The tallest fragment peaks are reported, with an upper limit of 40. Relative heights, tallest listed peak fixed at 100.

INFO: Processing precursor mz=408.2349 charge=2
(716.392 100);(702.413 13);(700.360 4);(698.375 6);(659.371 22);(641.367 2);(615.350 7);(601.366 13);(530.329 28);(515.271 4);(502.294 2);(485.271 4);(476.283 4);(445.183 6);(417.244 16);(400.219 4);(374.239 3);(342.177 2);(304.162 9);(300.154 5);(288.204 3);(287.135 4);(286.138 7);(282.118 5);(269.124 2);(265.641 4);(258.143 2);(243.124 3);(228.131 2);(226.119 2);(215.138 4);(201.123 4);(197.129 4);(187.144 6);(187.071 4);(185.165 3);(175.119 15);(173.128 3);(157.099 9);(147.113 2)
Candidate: VGELIER - 99%
Modifications: none
Chemical formula: C35H62N10O12
Calculated mass: 814.4549 Da
Precursor error: +0.5 ppm
Intensity explained: 69%
Cleavages seen: 6 of 6
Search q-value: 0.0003
Neutral mass: 814.455 Da
Order not fixed by the main ion series: none
Labelled peaks: y1 at 175.12, y2 at 304.16, y3 at 417.24, y4 at 530.33, y5 at 659.37, y6 at 716.39, b2 at 157.10, b3 at 286.14, y2-NH3 at 287.14, y3-NH3 at 400.22, y5-H2O at 641.37, y6-H2O at 698.38, a3 at 258.14, int(GE) at 187.07, int(GEL) at 300.15

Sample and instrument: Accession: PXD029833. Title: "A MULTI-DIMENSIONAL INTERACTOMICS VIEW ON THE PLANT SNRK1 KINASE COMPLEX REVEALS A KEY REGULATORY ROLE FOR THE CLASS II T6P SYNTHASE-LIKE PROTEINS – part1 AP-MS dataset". The sample under study is from Arabidopsis thaliana. Digestion of the proteins employed trypsin.